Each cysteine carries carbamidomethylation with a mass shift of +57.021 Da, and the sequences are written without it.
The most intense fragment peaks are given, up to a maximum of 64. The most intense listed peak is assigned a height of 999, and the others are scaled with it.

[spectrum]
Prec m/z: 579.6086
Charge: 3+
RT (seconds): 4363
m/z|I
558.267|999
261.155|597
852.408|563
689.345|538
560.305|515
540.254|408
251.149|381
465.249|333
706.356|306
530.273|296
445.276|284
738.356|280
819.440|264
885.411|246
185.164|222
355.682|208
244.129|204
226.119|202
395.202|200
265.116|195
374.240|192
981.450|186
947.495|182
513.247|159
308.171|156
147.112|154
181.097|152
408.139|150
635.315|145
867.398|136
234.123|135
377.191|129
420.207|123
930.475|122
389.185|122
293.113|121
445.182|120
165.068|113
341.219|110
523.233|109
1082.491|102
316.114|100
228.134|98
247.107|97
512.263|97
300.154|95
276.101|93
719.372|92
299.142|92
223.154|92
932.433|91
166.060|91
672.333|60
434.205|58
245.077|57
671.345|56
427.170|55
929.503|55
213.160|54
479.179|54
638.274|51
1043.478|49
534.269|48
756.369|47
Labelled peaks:
147.112 y1
261.155 y2
374.240 y3
445.276 y4
560.305 y5
689.345 y6
852.408 y7
981.450 y8
1082.491 y9
251.149 b2
308.171 b3
395.202 b4
558.267 b5
756.369 b7
885.411 b8
244.129 y2-NH3
377.191 b4-H2O
540.254 b5-H2O
738.356 b7-H2O
867.398 b8-H2O
434.205 b8-H2O++
223.154 a2
530.273 a5
228.134 LN internal
245.077 ED internal
265.116 EY-CO internal
293.113 EY internal
300.154 DAL internal
316.114 EDA internal
408.139 YED internal
445.182 HGSY internal
479.179 YEDA internal
Match: LHGSYPTEYEDALNK
ID confidence: high, 99%
Elemental formula: C77H113N19O27
Calculated monoisotopic mass: 1735.8053 Da
Mass error: -0.8 ppm
Bonds covered: 13 of 14
Protein match: Peptidase M10 metallopeptidase domain-containing protein (Bd0277, Q6MR24)
Residues: 62-76
Protein's organism: Bdellovibrio bacteriovorus
Observed mass: 1735.804 Da

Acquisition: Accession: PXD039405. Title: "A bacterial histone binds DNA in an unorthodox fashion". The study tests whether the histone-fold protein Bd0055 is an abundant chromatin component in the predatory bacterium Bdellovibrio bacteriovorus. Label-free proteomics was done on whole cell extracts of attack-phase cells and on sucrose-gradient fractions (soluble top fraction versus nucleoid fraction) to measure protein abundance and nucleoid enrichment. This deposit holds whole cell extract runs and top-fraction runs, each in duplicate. Protease: trypsin. Spectra were acquired by HCD fragmentation.